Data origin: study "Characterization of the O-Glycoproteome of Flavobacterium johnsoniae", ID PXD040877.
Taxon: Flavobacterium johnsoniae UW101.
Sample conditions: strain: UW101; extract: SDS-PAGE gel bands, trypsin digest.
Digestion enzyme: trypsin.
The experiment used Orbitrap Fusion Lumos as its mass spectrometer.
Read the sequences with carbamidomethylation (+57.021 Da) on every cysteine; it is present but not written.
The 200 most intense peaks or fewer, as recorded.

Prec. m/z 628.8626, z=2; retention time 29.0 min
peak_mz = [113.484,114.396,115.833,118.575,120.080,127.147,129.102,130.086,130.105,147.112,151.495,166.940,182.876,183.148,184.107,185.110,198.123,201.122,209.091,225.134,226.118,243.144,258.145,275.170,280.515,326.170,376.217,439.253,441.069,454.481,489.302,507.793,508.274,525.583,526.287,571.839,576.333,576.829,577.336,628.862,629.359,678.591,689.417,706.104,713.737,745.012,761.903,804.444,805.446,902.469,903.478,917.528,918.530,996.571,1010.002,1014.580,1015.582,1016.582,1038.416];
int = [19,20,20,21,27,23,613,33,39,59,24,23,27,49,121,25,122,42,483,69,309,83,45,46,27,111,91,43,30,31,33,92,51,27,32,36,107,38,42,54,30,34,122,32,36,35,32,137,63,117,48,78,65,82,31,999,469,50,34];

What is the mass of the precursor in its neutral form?
1255.711 Da. Working: subtract the proton mass 1.00728 from the m/z, then multiply by 2.

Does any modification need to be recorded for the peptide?
No modifications to list.

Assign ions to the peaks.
{"147.112": "y1 +K", "275.170": "y2 +Q", "376.217": "y3 +T", "489.302": "y4 +L", "576.333": "y5 +S", "689.417": "y6 +I", "804.444": "y7 +D", "917.528": "y8 +L", "1014.580": "y9 +P", "507.793": "y9++", "571.839": "y10++ +K", "243.144": "b2 +NK", "129.102": "y1-H2O", "130.086": "y1-NH3", "258.145": "y2-NH3", "996.571": "y9-H2O", "225.134": "b2-H2O", "226.118": "b2-NH3", "628.862": "prec++", "201.122": "int IS", "326.170": "int PLD", "439.253": "int PLDI", "526.287": "int PLDIS", "130.105": "y1-H2O iso1", "577.336": "y5 iso1", "629.359": "prec++ iso1", "805.446": "y7 iso1", "918.530": "y8 iso1", "1015.582": "y9 iso1", "1016.582": "y9 iso2"}

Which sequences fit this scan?
NKPLDISLTQK, very strong, 99%

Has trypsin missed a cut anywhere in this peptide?
No missed sites.

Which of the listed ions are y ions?
y1, y2, y3, y4, y5, y6, y7, y8, y9 and y10.

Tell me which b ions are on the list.
b2.